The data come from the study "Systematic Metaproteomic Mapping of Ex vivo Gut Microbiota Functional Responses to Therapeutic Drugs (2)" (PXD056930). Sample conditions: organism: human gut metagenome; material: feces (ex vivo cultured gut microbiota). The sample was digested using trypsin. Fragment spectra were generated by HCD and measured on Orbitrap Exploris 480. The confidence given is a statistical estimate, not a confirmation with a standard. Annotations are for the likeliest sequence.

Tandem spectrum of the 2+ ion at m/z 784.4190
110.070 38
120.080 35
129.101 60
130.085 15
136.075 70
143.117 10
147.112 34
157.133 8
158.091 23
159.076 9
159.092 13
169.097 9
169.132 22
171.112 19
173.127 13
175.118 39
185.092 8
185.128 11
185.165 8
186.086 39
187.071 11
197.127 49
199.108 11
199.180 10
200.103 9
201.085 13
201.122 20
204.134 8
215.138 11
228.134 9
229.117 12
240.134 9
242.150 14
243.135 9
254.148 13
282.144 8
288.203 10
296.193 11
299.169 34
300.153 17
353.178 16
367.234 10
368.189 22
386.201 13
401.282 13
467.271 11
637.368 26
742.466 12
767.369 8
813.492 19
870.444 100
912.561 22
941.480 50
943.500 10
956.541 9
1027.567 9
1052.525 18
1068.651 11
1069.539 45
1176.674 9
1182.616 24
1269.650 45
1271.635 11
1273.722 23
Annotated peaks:
mz,ion
175.118,y1
288.203,y2
401.282,y3
870.444,y7
941.480,y8
1069.539,y9
1182.616,y10
1269.650,y11
186.086,b2
299.169,b3
386.201,b4
1052.525,b10
282.144,b3-17
368.189,b4-18
158.091,a2
Suggested sequence: NALSLQAPC(cam)PDIIR (0.99)
Explained intensity: 37% | Backbone bonds with an ion: 10 of 13 | Order taken from the database: N1-A2, P8-P10